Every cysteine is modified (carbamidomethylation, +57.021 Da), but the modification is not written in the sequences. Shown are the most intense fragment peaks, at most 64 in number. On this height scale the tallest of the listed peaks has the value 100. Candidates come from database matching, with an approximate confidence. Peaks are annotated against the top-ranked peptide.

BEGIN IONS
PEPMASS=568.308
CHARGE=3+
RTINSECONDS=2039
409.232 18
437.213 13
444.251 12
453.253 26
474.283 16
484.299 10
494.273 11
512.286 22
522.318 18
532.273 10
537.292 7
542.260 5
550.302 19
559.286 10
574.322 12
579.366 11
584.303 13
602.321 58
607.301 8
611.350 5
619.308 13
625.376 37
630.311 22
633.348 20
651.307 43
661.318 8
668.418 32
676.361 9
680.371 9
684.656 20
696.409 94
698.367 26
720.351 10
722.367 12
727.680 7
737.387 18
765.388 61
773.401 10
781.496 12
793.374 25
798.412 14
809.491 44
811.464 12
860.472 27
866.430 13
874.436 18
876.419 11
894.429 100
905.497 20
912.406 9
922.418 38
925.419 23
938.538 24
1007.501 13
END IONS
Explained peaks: [(512.29, "y4"), (625.38, "y5 +L"), (696.41, "y6 +A"), (809.49, "y7 +I"), (938.54, "y8 +E"), (444.25, "b4"), (602.32, "b6 +SA"), (765.39, "b7 +Y"), (894.43, "b8 +E"), (1007.50, "b9 +I"), (722.37, "b13^2+"), (494.27, "y4-18"), (584.30, "b6-18"), (876.42, "b8-18"), (574.32, "a6"), (737.39, "a7"), (866.43, "a8")]
Plausible peptides:
  KLSDSAYEIALS[Formyl]HIK, moderate
  KLSDSAYEIALSHIK[Formyl], very weak
The peaks do not settle the modification site.
Observed mass: 1701.902 Da

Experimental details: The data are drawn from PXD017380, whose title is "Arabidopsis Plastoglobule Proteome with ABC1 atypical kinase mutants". Organism: Arabidopsis thaliana. Thylakoids pelleted from leaf homogenate; plastoglobules released by sonication and floated on sucrose, lyophilized; SDS-PAGE, lanes cut into 7 or 9 slices, in-gel trypsin digestion; label-free nano-LC-MS/MS on Q Exactive. The proteins had been digested by trypsin. MS instrument: Q Exactive.